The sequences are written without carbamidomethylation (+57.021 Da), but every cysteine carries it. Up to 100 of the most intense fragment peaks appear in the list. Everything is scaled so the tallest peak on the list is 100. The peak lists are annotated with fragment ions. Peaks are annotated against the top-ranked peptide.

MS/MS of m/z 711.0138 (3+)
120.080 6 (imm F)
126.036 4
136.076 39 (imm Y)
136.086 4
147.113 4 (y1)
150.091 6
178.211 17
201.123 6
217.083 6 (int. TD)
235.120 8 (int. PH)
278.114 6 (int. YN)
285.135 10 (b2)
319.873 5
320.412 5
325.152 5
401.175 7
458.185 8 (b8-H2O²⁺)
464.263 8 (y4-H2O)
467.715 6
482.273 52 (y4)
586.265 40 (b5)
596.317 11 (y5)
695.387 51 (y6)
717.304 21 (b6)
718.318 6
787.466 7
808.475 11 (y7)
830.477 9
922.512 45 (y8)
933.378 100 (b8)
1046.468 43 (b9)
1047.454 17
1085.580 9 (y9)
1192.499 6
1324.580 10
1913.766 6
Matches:
1) HFSDVMTDLYNIVNPHTK 0.99
PTMs: none
Molecular formula: C95H143N25O29S
Calculated monoisotopic mass: 2130.0204 Da
Mass error: -0.4 ppm
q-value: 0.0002
Organism: Trichoplusia ni
Neutral mass: 2130.020 Da
Order taken from the database: H1-F2, S3-V5, T7-D8, P15-T17

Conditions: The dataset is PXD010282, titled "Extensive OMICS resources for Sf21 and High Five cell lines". The study covers Spodoptera frugiperda and Trichoplusia ni. Protease used: trypsin. Where isotope peaks gave a fragment's charge, it was converted to its singly charged m/z.